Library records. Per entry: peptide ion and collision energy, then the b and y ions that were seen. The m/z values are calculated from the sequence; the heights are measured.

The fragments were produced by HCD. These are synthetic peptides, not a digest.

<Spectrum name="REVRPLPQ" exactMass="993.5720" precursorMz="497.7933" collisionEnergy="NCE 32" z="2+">
<mz_values>147.076 244.129 271.164 286.151 319.690 357.213 376.232 424.759 454.266 541.320 610.367 709.436 838.478</mz_values>
<intensity_values>12 100 4 8 3 2 14 14 5 7 3 26 18</intensity_values>
<ion>"y1" "y2" "b4^2+" "b2" "b5^2+" "y3" "b6^2+" "b7^2+" "y4" "b4" "y5" "y6" "y7"</ion>
</Spectrum>

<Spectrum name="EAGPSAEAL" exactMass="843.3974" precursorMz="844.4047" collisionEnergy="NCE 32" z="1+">
<mz_values>132.102 201.087 203.139 258.108 355.161 442.193 513.230 587.304 642.273 644.325 713.310</mz_values>
<intensity_values>8 32 10 33 8 24 49 100 34 9 23</intensity_values>
<ion>"y1" "b2" "y2" "b3" "b4" "b5" "b6" "y6" "b7" "y7" "b8"</ion>
</Spectrum>

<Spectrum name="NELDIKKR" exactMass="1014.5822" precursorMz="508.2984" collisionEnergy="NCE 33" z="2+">
<mz_values>175.119 244.093 272.700 303.214 330.214 357.177 386.756 431.309 451.277 472.204 544.393 659.420 772.504 901.547</mz_values>
<intensity_values>27 61 7 13 6 14 43 25 16 12 40 88 100 11</intensity_values>
<ion>"y1" "b2" "y4^2+" "y2" "y5^2+" "b3" "y6^2+" "y3" "y7^2+" "b4" "y4" "y5" "y6" "y7"</ion>
</Spectrum>

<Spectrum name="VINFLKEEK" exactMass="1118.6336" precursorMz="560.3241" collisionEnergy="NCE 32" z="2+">
<mz_values>147.113 213.160 276.155 327.203 397.226 405.198 454.248 474.271 510.790 533.293 587.355 646.377 793.445 844.493 907.488 973.535 1020.572</mz_values>
<intensity_values>12 45 17 23 5 12 34 9 37 26 2 28 30 6 100 3 10</intensity_values>
<ion>"y1" "b2" "y2" "b3" "y6^2+" "y3" "y7^2+" "b4" "y8^2+" "y4" "b5" "y5" "y6" "b7" "y7" "b8" "y8"</ion>
</Spectrum>

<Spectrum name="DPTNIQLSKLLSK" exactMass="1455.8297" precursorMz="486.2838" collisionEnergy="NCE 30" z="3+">
<mz_values>147.113 213.087 234.145 294.708 314.135 338.224 347.229 394.766 428.178 458.795 460.313 515.337 541.262 572.358 588.408 622.882 669.320 671.409 675.440 782.404 788.524 916.583 1029.667 1143.710</mz_values>
<intensity_values>15 34 30 3 12 15 18 29 10 29 20 39 12 48 13 100 8 8 47 2 46 30 9 2</intensity_values>
<ion>"y1" "b2" "y2" "y5^2+" "b3" "y6^2+" "y3" "y7^2+" "b4" "y8^2+" "y4" "y9^2+" "b5" "y10^2+" "y5" "y11^2+" "b6" "y12^2+" "y6" "b7" "y7" "y8" "y9" "y10"</ion>
</Spectrum>

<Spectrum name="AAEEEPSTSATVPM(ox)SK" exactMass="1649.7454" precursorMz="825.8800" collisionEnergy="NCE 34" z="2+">
<mz_values>143.081 234.145 272.124 381.180 401.167 478.233 530.209 561.279 577.301 678.349 749.386 836.418 937.466 1024.498 1121.551 1250.593</mz_values>
<intensity_values>16 4 15 3 13 100 5 5 6 5 4 5 3 3 20 2</intensity_values>
<ion>"b2" "y2" "b3" "y3" "b4" "y4" "b5" "y11^2+" "y5" "y6" "y7" "y8" "y9" "y10" "y11" "y12"</ion>
</Spectrum>

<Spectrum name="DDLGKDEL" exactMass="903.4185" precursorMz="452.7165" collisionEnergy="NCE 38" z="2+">
<mz_values>132.102 231.061 261.145 344.145 376.171 401.167 504.266 529.262 561.288 644.289 674.372 773.331</mz_values>
<intensity_values>59 86 3 4 4 20 30 4 100 11 15 5</intensity_values>
<ion>"y1" "b2" "y2" "b3" "y3" "b4" "y4" "b5" "y5" "b6" "y6" "b7"</ion>
</Spectrum>

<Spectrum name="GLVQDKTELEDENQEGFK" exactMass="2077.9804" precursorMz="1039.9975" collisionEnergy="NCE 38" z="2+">
<mz_values>147.113 171.113 270.181 294.181 351.203 398.240 480.245 513.267 608.304 722.347 742.409 783.868 851.389 871.452 966.416 984.536 1095.459 1208.543 1228.606 1438.633 1566.728</mz_values>
<intensity_values>63 89 76 35 100 5 62 5 26 53 25 11 47 24 45 11 45 38 5 31 6</intensity_values>
<ion>"y1" "b2" "b3" "y2" "y3" "b4" "y4" "b5" "y5" "y6" "b7" "y13^2+" "y7" "b8" "y8" "b9" "y9" "y10" "b11" "y12" "y13"</ion>
</Spectrum>

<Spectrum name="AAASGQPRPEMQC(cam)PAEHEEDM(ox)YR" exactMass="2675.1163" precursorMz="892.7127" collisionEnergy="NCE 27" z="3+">
<mz_values>143.081 175.119 301.151 485.218 486.231 498.198 612.793 646.764 692.808 726.780 729.287 841.375 858.330 909.904 974.425 995.389 1095.954 1096.460 1188.494 1224.579 1232.010 1267.528 1292.521 1384.610</mz_values>
<intensity_values>22 12 16 28 16 28 19 81 47 38 25 16 25 34 25 47 38 100 22 25 34 19 56 34</intensity_values>
<ion>"b2" "y1" "b4" "y3" "b6" "y7^2+" "b12^2+" "y10^2+" "b13^2+" "y11^2+" "y5" "b16^2+" "y6" "b17^2+" "b18^2+" "y7" "y17^2+" "b20^2+" "y19^2+" "b12" "y20^2+" "y21^2+" "y10" "b13"</ion>
</Spectrum>

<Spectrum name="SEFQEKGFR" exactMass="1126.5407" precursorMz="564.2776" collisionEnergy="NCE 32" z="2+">
<mz_values>175.119 217.082 364.150 379.209 456.240 507.304 520.762 621.251 636.346 764.405 911.473</mz_values>
<intensity_values>12 46 13 33 100 37 8 7 51 57 72</intensity_values>
<ion>"y1" "b2" "b3" "y3" "y7^2+" "y4" "y8^2+" "b5" "y5" "y6" "y7"</ion>
</Spectrum>